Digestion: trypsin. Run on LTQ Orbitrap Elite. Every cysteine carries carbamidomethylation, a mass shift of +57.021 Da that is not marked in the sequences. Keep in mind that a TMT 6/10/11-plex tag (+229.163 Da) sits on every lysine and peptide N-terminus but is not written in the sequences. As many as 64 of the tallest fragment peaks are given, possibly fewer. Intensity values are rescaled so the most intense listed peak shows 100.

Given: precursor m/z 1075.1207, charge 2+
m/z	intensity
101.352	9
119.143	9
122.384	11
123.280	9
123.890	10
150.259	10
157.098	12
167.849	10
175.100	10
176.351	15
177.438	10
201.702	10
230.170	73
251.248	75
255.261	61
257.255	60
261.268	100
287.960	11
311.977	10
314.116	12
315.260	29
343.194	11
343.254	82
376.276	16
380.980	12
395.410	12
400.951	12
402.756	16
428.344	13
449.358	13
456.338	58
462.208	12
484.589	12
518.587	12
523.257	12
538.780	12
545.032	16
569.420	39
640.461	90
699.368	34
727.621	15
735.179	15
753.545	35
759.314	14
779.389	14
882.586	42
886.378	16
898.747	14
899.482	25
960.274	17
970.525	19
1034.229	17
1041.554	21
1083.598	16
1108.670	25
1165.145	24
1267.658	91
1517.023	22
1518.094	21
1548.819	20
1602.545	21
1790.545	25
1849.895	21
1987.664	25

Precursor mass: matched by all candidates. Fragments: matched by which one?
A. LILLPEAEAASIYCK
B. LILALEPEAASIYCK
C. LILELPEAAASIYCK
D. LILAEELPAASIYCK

Answer: B, LILALEPEAASIYCK. Matched b and y ions per candidate: 9 for A, 13 for B, 9 for C and 10 for D.

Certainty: secure, 99%
Ions assigned:
* 230.170 = tag ion
* 315.260 = a1
* 343.254 = b1
* 376.276 = y1
* 428.344 = a2
* 456.338 = b2
* 569.420 = b3
* 640.461 = b4
* 699.368 = y3
* 753.545 = b5
* 882.586 = b6
* 899.482 = y5
* 970.525 = y6
* 1041.554 = y7
* 1108.670 = b8
* 1267.658 = y9